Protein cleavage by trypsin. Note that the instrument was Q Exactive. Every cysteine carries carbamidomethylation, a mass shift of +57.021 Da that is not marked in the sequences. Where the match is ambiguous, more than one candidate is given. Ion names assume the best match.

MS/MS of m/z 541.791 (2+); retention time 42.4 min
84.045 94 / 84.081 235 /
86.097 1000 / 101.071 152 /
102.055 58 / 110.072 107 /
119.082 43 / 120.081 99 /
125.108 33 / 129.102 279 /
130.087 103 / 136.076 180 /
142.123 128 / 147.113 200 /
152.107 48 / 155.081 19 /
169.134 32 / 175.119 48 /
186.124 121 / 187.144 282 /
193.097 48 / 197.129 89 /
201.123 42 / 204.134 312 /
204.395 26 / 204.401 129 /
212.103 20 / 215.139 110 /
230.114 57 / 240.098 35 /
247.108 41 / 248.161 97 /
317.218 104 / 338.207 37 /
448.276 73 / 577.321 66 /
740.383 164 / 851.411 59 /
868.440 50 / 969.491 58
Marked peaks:
* 147.11 = y_1 +K
* 248.16 = y_2 +T
* 448.28 = y_4 +SL
* 577.32 = y_5 +E
* 740.38 = y_6 +Y
* 868.44 = y_7 +Q
* 969.49 = y_8 +T
* 215.14 = b_2 +LT
* 129.10 = y_1-18
* 130.09 = y_1-17
* 851.41 = y_7-17
* 197.13 = b_2-18
* 187.14 = a_2
* 201.12 = SL internal
* 212.10 = TQ-18 internal
* 230.11 = TQ internal
* 84.05 = imm(E-18)
* 84.08 = imm(K-17)
* 86.10 = imm(L/I)
* 101.07 = imm(Q)
* 102.06 = imm(E)
* 136.08 = imm(Y)
Possible peptides: {"LTQYESLTK": "99%"}
Formula: C48H79N11O17
Order not shown by the fragments: S6-L7